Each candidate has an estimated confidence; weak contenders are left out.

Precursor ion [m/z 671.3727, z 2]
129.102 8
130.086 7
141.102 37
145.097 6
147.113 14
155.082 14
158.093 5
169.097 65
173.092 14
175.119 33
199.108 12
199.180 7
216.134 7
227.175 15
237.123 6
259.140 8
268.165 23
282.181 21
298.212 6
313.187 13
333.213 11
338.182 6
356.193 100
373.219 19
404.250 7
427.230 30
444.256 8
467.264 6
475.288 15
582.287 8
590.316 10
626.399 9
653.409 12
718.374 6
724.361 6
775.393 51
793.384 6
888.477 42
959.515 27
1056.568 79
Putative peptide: ATLPALGQDAASVK
P(correct): 0.99
Modifications: none | Formula: C58H100N16O20 | Calculated mass: 1340.7300 Da | Precursor mass error: +0.6 ppm | Intensity explained: 61% | Bond coverage: 11 of 13 | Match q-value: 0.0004 | Order not fixed by the main ion series: A1-T2, S12-V13
Peak annotations: 129.102: y1-18, 130.086: y1-17, 141.102: int(PA-28), 145.097: a2, 147.113: y1, 155.082: b2-18, 169.097: int(PA), 173.092: b2, 268.165: b3-18, 282.181: int(LPA), 333.213: y3, 404.250: y4, 467.264: int(PALGQ), 475.288: y5, 582.287: int(PALGQD), 590.316: y6, 718.374: y7, 775.393: y8, 888.477: y9, 959.515: y10, 1056.568: y11

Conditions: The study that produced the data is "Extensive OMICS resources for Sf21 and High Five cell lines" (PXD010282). Organisms in this study: Spodoptera frugiperda and Trichoplusia ni. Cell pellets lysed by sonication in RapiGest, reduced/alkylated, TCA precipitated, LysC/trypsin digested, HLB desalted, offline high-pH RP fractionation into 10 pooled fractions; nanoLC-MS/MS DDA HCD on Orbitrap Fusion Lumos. Protease used: trypsin. Where isotope peaks gave a fragment's charge, it was converted to its singly charged m/z.